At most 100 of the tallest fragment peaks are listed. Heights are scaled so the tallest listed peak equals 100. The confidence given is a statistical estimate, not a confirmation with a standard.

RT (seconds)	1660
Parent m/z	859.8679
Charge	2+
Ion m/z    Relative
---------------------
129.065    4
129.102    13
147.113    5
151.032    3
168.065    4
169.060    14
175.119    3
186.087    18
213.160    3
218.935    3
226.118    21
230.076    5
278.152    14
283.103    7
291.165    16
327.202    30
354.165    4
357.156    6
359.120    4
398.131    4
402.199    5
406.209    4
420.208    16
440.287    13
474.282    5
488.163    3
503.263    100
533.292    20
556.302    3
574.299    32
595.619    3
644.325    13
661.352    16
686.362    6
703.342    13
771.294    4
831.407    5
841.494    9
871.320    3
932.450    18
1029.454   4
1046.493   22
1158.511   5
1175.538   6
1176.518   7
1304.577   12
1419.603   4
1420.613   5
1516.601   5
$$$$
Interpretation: GQNDEENTQEAPQMK
ID confidence: secure
Competing matches: -
Modified residues: none
Formula: C67H107N21O30S
Matched intensity: 62%
Bond coverage: 13 of 14
Protein: ADP-ribose glycohydrolase MACROD2 (Macrod2, Q3UYG8)
Position in protein: 51-65
Observed mass: 1717.721 Da
Order not shown by the fragments: G1-Q2
Fragment annotation:
503.26  y4
574.30  y5
1046.49  y9
226.12  int(PQ)
186.09  b2
932.45  y8
169.06  b2-NH3
278.15  y2
703.34  y6
129.10  y1-H2O
1304.58  y11
283.10  b3-NH3
357.16  int(PQM)
1175.54  y10
147.11  y1
1158.51  y10-NH3
230.08  int(ND)
831.41  y7
1420.61  y12 iso1
398.13  b4-NH3
406.21  y3
359.12  int(NDE)
1419.60  y12
488.16  int(NDEE)

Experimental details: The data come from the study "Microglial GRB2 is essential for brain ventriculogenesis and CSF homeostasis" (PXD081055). The analysed material came from Mus musculus. The sample: material: whole brain; genotype: wild type (Grb2 fl/fl control). For digestion, trypsin was used. Instrument = Q Exactive Plus; fragmentation = HCD.